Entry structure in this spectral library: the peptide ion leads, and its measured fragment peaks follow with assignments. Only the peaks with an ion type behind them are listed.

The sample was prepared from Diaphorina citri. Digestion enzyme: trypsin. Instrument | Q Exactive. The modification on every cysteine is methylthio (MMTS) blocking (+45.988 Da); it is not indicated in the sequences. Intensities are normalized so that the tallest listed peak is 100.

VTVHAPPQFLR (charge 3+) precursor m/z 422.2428
110.071 100 imm H
120.081 73 imm F
169.095 12 internal AP
173.128 51 a2
175.119 71 y1
183.113 20 b2-H2O
201.124 24 b2
209.103 43 internal HA
271.177 11 y2-NH3
338.182 20 internal TVH
435.270 64 y3
508.289 15 b5
546.300 34 y4-NH3
563.330 20 y4
660.382 28 y5
757.431 59 y6
Assignment confidence: firm, 99%

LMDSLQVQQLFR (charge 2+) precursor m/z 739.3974
104.053 11 imm M
120.081 50 imm F
175.119 41 y1
201.124 21 internal SL
203.067 15 internal DS
217.137 100 a2
228.134 13 internal QV
242.149 16 internal LQ
245.131 18 b2
247.075 12 internal MD
298.139 22 internal DSL-H2O
316.095 10 internal MDS-H2O
316.150 16 internal DSL
322.187 24 y2
334.109 14 internal MDS
360.158 26 b3
435.274 12 y3
563.327 26 y4
691.391 52 y5
790.459 60 y6
901.486 15 y7-NH3
918.518 82 y7
1031.580 14 y8
1118.626 26 y9
1233.660 62 y10
Assignment confidence: firm, 99%

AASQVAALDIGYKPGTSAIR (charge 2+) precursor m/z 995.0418
143.081 12 b2
175.119 14 y1
216.098 21 internal SQ
230.114 6 b3
242.149 8 internal VAA
297.153 7 internal SQV-H2O
315.166 13 internal SQV
340.161 16 b4-H2O
358.171 20 b4
386.202 11 internal ASQV
429.247 16 y4-NH3
439.228 19 b5-H2O
440.213 14 b5-NH3
457.240 30 b5
510.268 11 b6-H2O
528.279 23 b6
599.314 24 b7
701.394 100 y7
712.395 13 b8
827.423 10 b9
829.489 31 y8
923.474 9 b10-NH3
992.552 18 y9
1049.573 72 y10
1162.650 68 y11
1277.677 65 y12
1390.777 52 y13
1461.809 54 y14
1532.852 60 y15
1631.905 24 y16
Assignment confidence: firm, 99%

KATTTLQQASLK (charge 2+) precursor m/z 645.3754
101.108 7 a1
129.102 100 y1-H2O
130.086 11 y1-NH3
147.113 22 y1
182.130 6 b2-H2O
183.114 6 b2-NH3
200.140 17 b2
260.198 9 y2
283.177 4 b3-H2O
301.189 7 b3
347.230 11 y3
418.264 10 y4
436.743 6 b8^2
529.299 5 y5-NH3
546.328 6 y5
636.375 20 precursor-H2O^2
674.381 13 y6
787.464 6 y7
888.509 6 y8
943.525 5 b9
989.559 16 y9
1090.609 28 y10
1161.650 18 y11
Assignment confidence: firm, 99%

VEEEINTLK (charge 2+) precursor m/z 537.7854
84.045 20 imm E-H2O
84.081 38 imm K-NH3
86.097 62 imm L/I
87.055 8 imm N
102.055 28 imm E
129.102 58 y1-H2O
130.086 15 y1-NH3
147.113 29 y1
187.143 16 internal TL-CO
197.128 4 internal TL-H2O
201.123 100 a2
215.139 9 internal TL
216.098 6 internal NT
228.134 4 internal IN
229.118 56 b2
231.097 4 internal EE-CO
241.082 10 internal EE-H2O
259.092 9 internal EE
260.195 7 y2
361.245 11 y3
388.136 4 internal EEE
458.263 6 y4-NH3
475.288 16 y4
588.370 15 y5
717.413 12 y6
828.440 9 y7-H2O
846.454 46 y7
957.491 4 y8-H2O
975.498 12 y8
Assignment confidence: good, 90%